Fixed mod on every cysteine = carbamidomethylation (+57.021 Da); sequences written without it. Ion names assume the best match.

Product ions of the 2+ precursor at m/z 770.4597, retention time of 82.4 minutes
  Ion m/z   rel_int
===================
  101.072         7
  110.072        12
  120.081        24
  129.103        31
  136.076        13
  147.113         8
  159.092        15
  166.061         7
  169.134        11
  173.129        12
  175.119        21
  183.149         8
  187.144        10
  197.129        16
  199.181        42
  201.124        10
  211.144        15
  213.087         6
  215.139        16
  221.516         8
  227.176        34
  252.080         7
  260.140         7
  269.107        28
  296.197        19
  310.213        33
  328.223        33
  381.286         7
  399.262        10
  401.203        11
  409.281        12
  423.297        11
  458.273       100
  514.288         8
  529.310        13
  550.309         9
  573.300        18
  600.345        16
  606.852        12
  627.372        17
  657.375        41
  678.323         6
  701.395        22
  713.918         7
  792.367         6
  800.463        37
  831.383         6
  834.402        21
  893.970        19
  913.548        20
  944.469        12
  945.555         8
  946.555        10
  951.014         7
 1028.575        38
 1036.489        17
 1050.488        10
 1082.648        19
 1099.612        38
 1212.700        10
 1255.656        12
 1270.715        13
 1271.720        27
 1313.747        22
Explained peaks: 169.134 = internal PV-CO, 175.119 = y1, 187.144 = internal IT-CO, 197.129 = internal PV, 199.181 = a2, 213.087 = internal DP, 215.139 = internal IT, 227.176 = b2, 310.213 = b3-H2O, 328.223 = b3, 399.262 = internal ITLA, 401.203 = internal TLAD, 423.297 = b4-H2O, 458.273 = y4, 550.309 = y10(2+), 573.300 = y5, 606.852 = y11(2+), 627.372 = b6, 657.375 = y12(2+), 701.395 = y6, 713.918 = y13(2+), 800.463 = y7, 913.548 = y8, 1028.575 = y9, 1082.648 = b10, 1099.612 = y10, 1212.700 = y11, 1313.747 = y12
Hits:
#1 IITLADIVKDPVSR, probability 99%
Elemental formula: C69H122N18O21 | Theoretical neutral mass: 1538.9032 Da | Neutral mass: 1538.905 Da | Order not shown by the fragments: P11-S13

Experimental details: The sample was sourced from Homo sapiens. Conditions of this sample: material: bladder tissue; method: LC-MS/MS, Q Exactive HF. The fragmentation method was HCD.